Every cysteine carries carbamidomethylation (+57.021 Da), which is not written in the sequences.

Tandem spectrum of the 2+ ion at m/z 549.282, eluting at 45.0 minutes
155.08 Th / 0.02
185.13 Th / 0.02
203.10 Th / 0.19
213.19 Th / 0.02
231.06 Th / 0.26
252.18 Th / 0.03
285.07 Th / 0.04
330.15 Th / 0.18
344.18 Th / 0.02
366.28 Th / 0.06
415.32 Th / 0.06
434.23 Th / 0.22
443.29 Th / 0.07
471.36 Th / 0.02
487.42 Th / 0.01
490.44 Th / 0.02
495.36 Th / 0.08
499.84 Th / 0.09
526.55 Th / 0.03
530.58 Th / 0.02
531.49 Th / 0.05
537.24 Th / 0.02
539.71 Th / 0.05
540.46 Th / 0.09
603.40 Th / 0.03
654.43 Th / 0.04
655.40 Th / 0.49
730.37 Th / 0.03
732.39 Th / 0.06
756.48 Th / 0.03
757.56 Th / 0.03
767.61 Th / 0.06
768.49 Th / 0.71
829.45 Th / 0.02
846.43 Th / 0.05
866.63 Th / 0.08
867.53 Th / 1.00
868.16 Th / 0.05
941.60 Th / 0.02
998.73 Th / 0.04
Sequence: VMVICENPK[Label:13C(6)15N(2)]
Probability: 99%
Modified residues: a heavy SILAC label on K9 | Monoisotopic mass: 1096.5500 Da | Cleavages seen: 8 of 8 | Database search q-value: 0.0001 | Source protein: Large ribosomal subunit protein bL36 (rpmJ, A6QJ69) | Location: 23-31 | Species: Staphylococcus aureus | Neutral mass: 1096.549 Da | Residues the ladder does not order: none
Peak identities:
155.08 Th / 0.02 y1
185.13 Th / 0.02 unassigned
203.10 Th / 0.19 a2
213.19 Th / 0.02 b2-H2O
231.06 Th / 0.26 b2
252.18 Th / 0.03 y2
285.07 Th / 0.04 unassigned
330.15 Th / 0.18 b3
344.18 Th / 0.02 unassigned
366.28 Th / 0.06 y3
415.32 Th / 0.06 a4
434.23 Th / 0.22 y7²⁺
443.29 Th / 0.07 b4
471.36 Th / 0.02 unassigned
487.42 Th / 0.01 unassigned
490.44 Th / 0.02 unassigned
495.36 Th / 0.08 y4
499.84 Th / 0.09 y8²⁺
526.55 Th / 0.03 unassigned
530.58 Th / 0.02 unassigned
531.49 Th / 0.05 unassigned
537.24 Th / 0.02 unassigned
539.71 Th / 0.05 unassigned
540.46 Th / 0.09 p-H2O²⁺
603.40 Th / 0.03 b5
654.43 Th / 0.04 unassigned
655.40 Th / 0.49 y5
730.37 Th / 0.03 unassigned
732.39 Th / 0.06 b6
756.48 Th / 0.03 unassigned
757.56 Th / 0.03 unassigned
767.61 Th / 0.06 unassigned
768.49 Th / 0.71 y6
829.45 Th / 0.02 b7-NH3
846.43 Th / 0.05 b7
866.63 Th / 0.08 unassigned
867.53 Th / 1.00 y7
868.16 Th / 0.05 unassigned
941.60 Th / 0.02 unassigned
998.73 Th / 0.04 unassigned

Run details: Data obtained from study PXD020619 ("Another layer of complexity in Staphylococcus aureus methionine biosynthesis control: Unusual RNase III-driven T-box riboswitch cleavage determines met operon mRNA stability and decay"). The material is from Staphylococcus aureus subsp. aureus str. Newman. Protease used: trypsin. The peptide ions were fragmented by CID. Low-resolution MS/MS; allow 0.5 m/z on fragment masses.